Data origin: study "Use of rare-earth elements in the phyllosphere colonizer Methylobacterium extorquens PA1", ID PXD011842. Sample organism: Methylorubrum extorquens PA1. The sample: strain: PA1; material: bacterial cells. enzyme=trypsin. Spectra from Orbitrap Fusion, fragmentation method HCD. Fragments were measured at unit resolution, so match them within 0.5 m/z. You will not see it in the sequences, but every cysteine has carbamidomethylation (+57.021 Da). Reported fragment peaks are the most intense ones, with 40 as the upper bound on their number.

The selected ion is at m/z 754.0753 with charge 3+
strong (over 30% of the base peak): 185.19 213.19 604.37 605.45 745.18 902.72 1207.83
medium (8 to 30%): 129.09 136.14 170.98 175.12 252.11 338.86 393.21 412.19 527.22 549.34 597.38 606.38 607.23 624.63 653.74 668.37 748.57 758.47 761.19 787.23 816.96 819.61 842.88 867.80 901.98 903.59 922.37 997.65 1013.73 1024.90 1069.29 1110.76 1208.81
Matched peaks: 175.12 -> y1; 185.19 -> a2; 213.19 -> b2; 527.22 -> b6 or b12++; 604.37 -> y11++; 624.63 -> b14++; 758.47 -> y6; 867.80 -> y17++; 902.72 -> y18++; 1013.73 -> y9; 1024.90 -> y21++; 1110.76 -> y10; 1207.83 -> y11; 1208.81 -> y11 M+1
Proposed sequence: IVAGDAPASASLPPAALDAFHLR (fairly high)
Mods: none
Chemical formula: C102H162N28O30
Monoisotopic mass: 2259.2012 Da
Explained intensity: 51%
Cleavages seen: 8 of 22
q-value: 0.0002